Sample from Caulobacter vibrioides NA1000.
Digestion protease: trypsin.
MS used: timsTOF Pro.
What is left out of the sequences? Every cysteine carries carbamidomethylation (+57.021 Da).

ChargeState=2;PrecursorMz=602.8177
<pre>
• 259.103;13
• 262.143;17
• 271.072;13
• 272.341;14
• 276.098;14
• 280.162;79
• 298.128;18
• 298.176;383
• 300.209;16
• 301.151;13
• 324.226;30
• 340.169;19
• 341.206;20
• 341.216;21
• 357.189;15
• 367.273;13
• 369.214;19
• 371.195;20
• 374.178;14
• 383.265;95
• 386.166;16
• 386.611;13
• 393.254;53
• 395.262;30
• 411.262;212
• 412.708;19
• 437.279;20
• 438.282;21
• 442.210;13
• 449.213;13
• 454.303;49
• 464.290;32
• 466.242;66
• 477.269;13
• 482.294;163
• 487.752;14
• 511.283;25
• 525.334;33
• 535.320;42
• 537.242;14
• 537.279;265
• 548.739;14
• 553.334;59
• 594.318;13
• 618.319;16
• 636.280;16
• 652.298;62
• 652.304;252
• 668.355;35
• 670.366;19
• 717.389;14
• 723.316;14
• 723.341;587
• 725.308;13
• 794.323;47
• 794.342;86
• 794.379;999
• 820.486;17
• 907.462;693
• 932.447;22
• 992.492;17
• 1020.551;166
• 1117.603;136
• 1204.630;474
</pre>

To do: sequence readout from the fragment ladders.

The precursor has m/z 602.8177 and charge 2+, which gives a neutral mass of 1203.621 Da.

We read the y series from the C-terminus, starting from water plus a proton (19.018):
y ion 466.242: +447.224 = a gap of unknown composition
y ion 537.279: +71.037 = A
y ion 652.304: +115.025 = D
y ion 723.341: +71.037 = A
y ion 794.379: +71.038 = A
y ion 907.462: +113.083 = L/I
y ion 1020.551: +113.089 = L/I
y ion 1117.603: +97.052 = P
MH+ - last y ion: 87.03 = S

From the N-terminus, the b series, with one proton (1.007) as its origin:
b ion 298.176: +297.169 = a gap of unknown composition
b ion 411.262: +113.086 = L/I
b ion 482.294: +71.032 = A
b ion 553.334: +71.040 = A
b ion 668.355: +115.021 = D

Result: SPLLAADA{447.224}, incomplete where a mass is shown. Each L may be isoleucine.

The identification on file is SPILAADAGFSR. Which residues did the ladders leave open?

447.224 Da is GFSR, whose residues add up to 447.223.
The whole peptide comes to 1203.625 Da, against 1203.621 measured.

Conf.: high
Fragment matches:
y4	466.242
y5	537.279
y6	652.304
y7	723.341
y8	794.379
y9	907.462
y10	1020.551
y11	1117.603
b3	298.176
b4	411.262
b5	482.294
b6	553.334
b7	668.355
y4-NH3	449.213
b3-H2O	280.162
b4-H2O	393.254
b5-H2O	464.290
b6-H2O	535.320
a4	383.265
a5	454.303
p	1204.630
PIL internal	324.226
LAAD internal	371.195
PILA internal	395.262